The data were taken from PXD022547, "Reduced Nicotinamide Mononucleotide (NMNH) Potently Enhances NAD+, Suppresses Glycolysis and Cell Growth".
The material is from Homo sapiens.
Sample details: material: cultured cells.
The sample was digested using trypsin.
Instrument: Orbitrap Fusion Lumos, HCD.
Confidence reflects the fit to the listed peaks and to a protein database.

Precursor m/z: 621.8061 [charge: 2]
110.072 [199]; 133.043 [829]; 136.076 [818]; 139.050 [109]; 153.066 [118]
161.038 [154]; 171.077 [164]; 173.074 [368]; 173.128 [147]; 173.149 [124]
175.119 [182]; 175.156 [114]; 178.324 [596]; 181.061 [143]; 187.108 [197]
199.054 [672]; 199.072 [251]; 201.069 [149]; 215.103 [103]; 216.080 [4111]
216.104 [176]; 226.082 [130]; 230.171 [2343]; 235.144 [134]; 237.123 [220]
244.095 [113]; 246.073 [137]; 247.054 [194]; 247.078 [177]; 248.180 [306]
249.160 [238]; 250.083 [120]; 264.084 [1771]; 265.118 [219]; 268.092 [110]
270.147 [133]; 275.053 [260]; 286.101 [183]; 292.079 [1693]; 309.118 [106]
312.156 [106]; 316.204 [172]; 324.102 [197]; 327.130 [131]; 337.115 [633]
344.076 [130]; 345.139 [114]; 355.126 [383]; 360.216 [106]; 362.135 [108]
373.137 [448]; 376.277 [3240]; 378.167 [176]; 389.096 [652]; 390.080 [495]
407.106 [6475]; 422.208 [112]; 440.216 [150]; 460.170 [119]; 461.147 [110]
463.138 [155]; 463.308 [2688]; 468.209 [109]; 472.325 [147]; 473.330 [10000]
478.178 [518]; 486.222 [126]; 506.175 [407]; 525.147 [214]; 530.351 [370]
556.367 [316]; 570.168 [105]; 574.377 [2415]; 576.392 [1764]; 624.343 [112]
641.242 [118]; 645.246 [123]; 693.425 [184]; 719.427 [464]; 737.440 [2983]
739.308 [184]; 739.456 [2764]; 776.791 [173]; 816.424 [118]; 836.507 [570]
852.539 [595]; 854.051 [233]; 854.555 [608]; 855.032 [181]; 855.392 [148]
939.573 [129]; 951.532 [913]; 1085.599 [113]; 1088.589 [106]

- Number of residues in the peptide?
  Length: 8 residues.

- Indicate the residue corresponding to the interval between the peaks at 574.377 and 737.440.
  Gap: 163.063 | Match: tyrosine (Y) | Residue mass: 163.063

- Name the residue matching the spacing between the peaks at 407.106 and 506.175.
  That is a gap of 99.069, so it matches valine (V) (residue mass 99.068).

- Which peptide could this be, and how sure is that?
  1) C[Carbamidomethyl]MDVYTPK[TMT6plex]	0.99

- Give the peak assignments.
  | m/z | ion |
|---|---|
| 376.277 | y1+ |
| 473.330 | y2+ |
| 574.377 | y3+ |
| 737.440 | y4+ |
| 836.507 | y5+ |
| 951.532 | y6+ |
| 292.079 | b2+ |
| 407.106 | b3+ |
| 506.175 | b4+ |
| 556.367 | y3-H2O+ |
| 719.427 | y4-H2O+ |
| 360.216 | y4-H2O++ |
| 389.096 | b3-H2O+ |
| 133.043 | a1+ |
| 264.084 | a2+ |
| 478.178 | a4+ |
| 187.108 | int(DV-CO) |
| 215.103 | int(DV) |
| 237.123 | int(YT-CO) |
| 265.118 | int(YT) |
| 378.167 | int(DVY) |
| 136.076 | imm Y |
| 230.171 | intact tag |

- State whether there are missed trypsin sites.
  None.

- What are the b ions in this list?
  b2, b3 and b4.